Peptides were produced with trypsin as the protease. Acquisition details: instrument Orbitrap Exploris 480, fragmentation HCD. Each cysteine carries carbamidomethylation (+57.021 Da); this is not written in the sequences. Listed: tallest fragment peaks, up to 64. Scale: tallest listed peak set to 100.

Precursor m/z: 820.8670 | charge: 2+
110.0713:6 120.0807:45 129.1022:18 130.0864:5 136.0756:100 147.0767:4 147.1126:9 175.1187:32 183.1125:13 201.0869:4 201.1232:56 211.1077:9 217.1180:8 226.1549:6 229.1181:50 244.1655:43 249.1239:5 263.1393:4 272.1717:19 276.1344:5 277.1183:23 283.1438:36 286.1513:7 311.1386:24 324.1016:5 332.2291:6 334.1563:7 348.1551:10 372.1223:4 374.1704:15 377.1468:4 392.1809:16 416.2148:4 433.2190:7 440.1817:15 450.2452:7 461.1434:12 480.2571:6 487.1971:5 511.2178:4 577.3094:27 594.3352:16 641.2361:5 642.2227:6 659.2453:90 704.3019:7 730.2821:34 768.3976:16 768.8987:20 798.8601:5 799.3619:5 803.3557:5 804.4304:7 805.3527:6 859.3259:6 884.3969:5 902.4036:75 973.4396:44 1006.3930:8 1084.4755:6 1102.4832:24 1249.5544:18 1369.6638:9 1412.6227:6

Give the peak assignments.
147.1126 (y1 +K), 244.1655 (y2 +P), 416.2148 (y4 +GD), 704.3019 (y6 +CQ), 805.3527 (y7 +T), 902.4036 (y8 +P), 973.4396 (y9 +A), 1102.4832 (y10 +E), 1249.5544 (y11 +F), 1412.6227 (y12 +Y), 229.1181 (b2 +EV), 392.1809 (b3 +Y), 129.1022 (y1-H2O), 130.0864 (y1-NH3), 226.1549 (y2-H2O), 884.3969 (y8-H2O), 1084.4755 (y10-H2O), 211.1077 (b2-H2O), 374.1704 (b3-H2O), 201.1232 (a2), 201.0869 (int EA), 249.1239 (int FE-CO), 263.1393 (int VY), 277.1183 (int FE), 283.1438 (int YF-CO), 311.1386 (int YF), 348.1551 (int FEA), 440.1817 (int YFE), 461.1434 (int CQGD), 487.1971 (int PTCQ), 511.2178 (int YFEA), 659.2453 (int PTCQGD), 120.0807 (imm(F)), 136.0756 (imm(Y))

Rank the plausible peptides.
  EVYFEAPTCQGDPK, 99%

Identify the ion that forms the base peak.
m/z 136.0756 is due to imm(Y), that is, the immonium ion of tyrosine.

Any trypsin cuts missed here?
None were missed.

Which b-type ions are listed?
b2 and b3.